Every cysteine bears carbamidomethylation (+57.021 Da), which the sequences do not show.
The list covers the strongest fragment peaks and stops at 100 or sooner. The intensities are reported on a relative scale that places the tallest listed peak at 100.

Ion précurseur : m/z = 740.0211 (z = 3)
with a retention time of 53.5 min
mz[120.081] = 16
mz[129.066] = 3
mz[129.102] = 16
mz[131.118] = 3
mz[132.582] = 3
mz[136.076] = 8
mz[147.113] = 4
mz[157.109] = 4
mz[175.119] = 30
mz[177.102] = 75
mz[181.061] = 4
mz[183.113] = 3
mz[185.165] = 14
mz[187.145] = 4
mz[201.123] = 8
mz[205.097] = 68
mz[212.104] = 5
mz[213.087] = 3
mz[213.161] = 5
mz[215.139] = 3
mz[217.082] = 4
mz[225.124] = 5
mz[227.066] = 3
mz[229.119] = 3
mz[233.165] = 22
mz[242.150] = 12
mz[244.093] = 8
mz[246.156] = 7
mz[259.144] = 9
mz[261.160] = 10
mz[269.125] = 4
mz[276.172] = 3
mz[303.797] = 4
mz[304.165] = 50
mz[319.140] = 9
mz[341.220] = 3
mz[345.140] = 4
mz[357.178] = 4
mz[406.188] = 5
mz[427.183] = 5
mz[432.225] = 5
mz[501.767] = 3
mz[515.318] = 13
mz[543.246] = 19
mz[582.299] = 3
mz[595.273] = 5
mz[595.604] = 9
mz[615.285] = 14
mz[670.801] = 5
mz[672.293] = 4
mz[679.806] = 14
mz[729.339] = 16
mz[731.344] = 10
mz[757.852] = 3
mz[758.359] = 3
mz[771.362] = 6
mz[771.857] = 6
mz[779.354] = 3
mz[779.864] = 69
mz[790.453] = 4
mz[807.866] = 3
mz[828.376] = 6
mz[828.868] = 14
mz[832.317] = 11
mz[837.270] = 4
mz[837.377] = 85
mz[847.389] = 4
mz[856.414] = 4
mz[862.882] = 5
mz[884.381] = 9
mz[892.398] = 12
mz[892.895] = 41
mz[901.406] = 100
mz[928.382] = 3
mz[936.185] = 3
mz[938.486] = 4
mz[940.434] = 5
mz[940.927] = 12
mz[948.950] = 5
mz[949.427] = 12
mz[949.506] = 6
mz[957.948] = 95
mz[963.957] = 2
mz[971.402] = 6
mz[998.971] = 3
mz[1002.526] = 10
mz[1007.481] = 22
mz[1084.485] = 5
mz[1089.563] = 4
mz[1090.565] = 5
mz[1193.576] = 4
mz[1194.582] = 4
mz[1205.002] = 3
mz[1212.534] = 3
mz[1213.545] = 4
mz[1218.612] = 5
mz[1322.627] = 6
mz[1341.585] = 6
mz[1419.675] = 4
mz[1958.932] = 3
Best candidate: GFVLQDTVEQLRCEHCAR
Estimated confidence: confident, 99%
Formula: C92H148N30O30S2
Precursor error: -0.2 ppm
Source protein: Methionine--tRNA ligase, cytoplasmic (MARS1, P56192)
Residues: 377-394
Observed mass: 2217.041 Da
Fragment matches: imm F at 120.081, y1-H2O at 157.109, y1 at 175.119, a2 at 177.102, int TV-H2O at 183.113, int VL-CO at 185.165, int TV at 201.123, b2 at 205.097, int VL at 213.161, int DT at 217.082, int VE at 229.119, int LQ at 242.150, int QD at 244.093, y2 at 246.156, a3 at 276.172, b3 at 304.165, int VLQ at 341.220, int QDT at 345.140, int LQD at 357.178, y3 at 406.188, y4 at 543.246, y9++ at 615.285, y10-H2O++ at 670.801, y5 at 672.293, y10++ at 679.806, y11++ at 729.339, y12++ at 779.864, y13-H2O++ at 828.376, y13-NH3++ at 828.868, y6 at 832.317, y13++ at 837.377, y14-H2O++ at 892.398, y14-NH3++ at 892.895, y14++ at 901.406, y15-H2O++ at 948.950, y15-NH3++ at 949.427, y15++ at 957.948, y16-NH3++ at 998.971, y16++ at 1007.481, y8-NH3 at 1084.485, y9-NH3 at 1212.534, y9-NH3 M+1 at 1213.545, y10-NH3 at 1341.585

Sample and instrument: The specimen is from Homo sapiens. The sample: clinical group: histologically normal; time: fetal; material: ovary; extract: basic reversed-phase peptide fractionation; method: basic reversed-phase fractionation, LTQ Orbitrap Elite; fraction: 20. The protease here was trypsin. Tandem mass spectra were obtained by HCD.